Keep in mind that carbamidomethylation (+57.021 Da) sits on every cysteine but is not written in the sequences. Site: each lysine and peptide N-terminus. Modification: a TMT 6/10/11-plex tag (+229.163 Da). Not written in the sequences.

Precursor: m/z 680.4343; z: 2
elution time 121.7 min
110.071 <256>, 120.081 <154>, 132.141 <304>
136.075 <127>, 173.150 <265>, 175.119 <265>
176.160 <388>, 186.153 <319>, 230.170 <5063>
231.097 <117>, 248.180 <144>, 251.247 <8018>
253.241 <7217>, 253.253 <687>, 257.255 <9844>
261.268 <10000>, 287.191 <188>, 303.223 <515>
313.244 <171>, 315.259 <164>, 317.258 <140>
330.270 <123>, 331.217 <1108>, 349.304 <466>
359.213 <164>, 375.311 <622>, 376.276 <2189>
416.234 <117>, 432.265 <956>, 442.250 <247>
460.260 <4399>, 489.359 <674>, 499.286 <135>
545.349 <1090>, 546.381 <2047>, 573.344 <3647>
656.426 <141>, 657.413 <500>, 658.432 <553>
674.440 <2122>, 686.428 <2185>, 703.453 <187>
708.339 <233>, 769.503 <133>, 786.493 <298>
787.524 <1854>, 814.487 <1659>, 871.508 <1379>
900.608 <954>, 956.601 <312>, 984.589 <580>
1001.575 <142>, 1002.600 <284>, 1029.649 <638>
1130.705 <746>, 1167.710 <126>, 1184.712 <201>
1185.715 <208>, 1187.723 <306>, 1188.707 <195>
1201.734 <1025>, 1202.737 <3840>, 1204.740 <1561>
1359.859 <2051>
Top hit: TEIIQGLK [99%]
PTMs: only the fixed ones
Molecular formula: C56[13C]8H112N12[15N]2O17
Error: +0.1 ppm
Explained intensity: 43%
Protein match: glutamine--fructose-6-phosphate transaminase (isomerizing) (MGAL_10B021185, A0A8B6EZL0)
Residues the ladder does not order: none
Peak annotations: cleaved tag (230.170); b2 (460.260); b3 (573.344); y1 (376.276); b4 (686.428); y4 (674.440); precursor (1359.859); y3 (546.381); y5 (787.524); b5 (814.487); b6 (871.508); b1 (331.217); a3 (545.349); a2 (432.265); y6 (900.608); y2 (489.359); y7 (1029.649); b7 (984.589); a4 (658.432); a1 (303.223); y4-NH3 (657.413); a7 (956.601); a5 (786.493); b2-H2O (442.250); y4-H2O (656.426)

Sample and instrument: Organism(s): Mytilus galloprovincialis. Sample conditions: run type: fraction series; material: gills; mixed conditions: control, solvent control (acetone) and TDCPP 10 µg/L at 7 and 28 days; extract: high pH reversed-phase peptide fraction; fraction: fraction 6. Digestion protease: trypsin. The instrument used was LTQ Orbitrap Elite.